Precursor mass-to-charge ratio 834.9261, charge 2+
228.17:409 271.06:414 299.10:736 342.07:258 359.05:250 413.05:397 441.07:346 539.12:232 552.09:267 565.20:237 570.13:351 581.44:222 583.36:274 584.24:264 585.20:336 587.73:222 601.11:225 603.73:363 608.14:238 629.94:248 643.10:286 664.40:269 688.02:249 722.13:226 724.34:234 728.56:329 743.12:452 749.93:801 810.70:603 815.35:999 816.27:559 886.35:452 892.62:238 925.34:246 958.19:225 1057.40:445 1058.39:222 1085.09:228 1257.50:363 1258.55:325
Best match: IGGAIAEGNAPDDLEVK
ID confidence: very high
Other contenders: none
Mods: none
Formula: C71H117N19O27
Matched intensity: 38%
Cleavages seen: 7 of 16
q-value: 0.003
Protein's organism: Trichodesmium erythraeum
Observed mass: 1667.838 Da
Specificity: one end was not made by the enzyme
Fragment ions: y7 = 815.35, y8 = 886.35, y10 = 1057.40, y12 = 1257.50, y15++ = 749.93, b3 = 228.17, b4 = 299.10, y7 isotope = 816.27, y10 isotope = 1058.39, y12 isotope = 1258.55

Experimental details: Organism(s): Trichodesmium erythraeum IMS101. Conditions of this sample: strain: IMS101. Digestion protease: trypsin. The peptides were measured on Orbitrap Fusion. Fragment tolerance: 0.5 m/z.